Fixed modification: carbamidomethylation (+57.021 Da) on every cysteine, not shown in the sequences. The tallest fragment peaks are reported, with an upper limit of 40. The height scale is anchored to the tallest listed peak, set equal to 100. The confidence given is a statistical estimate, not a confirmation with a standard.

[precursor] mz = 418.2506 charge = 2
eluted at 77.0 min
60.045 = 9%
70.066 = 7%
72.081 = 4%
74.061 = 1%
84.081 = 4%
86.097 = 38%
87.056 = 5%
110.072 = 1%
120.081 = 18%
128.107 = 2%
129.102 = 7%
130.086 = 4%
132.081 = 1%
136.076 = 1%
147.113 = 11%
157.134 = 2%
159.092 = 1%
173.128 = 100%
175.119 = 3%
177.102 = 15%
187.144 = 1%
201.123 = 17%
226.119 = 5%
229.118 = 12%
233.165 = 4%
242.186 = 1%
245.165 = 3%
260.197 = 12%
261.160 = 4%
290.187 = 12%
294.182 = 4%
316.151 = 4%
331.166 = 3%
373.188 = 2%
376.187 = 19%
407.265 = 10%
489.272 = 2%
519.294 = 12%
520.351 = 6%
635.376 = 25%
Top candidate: SLDIFIK (99%)
Elemental formula: C40H66N8O11 | Mass error: +1.8 ppm | Cleavages seen: 5 of 6 | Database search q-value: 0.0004 | Residues the ladder does not order: S1-L2
Peak identities: y1 at 147.113, y2 at 260.197, y3 at 407.265, y4 at 520.351, y5 at 635.376, b2 at 201.123, b3 at 316.151, y1-H2O at 129.102, y1-NH3 at 130.086, y2-H2O at 242.186, a1 at 60.045, a2 at 173.128, int. LD at 229.118, int. IF-CO at 233.165, int. IF at 261.160, int. DIF at 376.187, int. LDIF at 489.272, immonium K-NH3 at 84.081, immonium L/I at 86.097, immonium F at 120.081

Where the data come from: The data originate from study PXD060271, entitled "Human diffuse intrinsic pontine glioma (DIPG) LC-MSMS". Sample source (organism): Homo sapiens. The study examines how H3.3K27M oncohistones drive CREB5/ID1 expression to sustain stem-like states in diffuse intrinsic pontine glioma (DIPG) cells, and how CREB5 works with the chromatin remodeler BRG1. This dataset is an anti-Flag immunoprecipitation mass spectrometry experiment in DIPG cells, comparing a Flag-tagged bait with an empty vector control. Recorded for this sample: material: cells; extract: anti-Flag immunoprecipitation. Peptides were generated by digestion with trypsin. These are HCD spectra acquired on Q Exactive HF.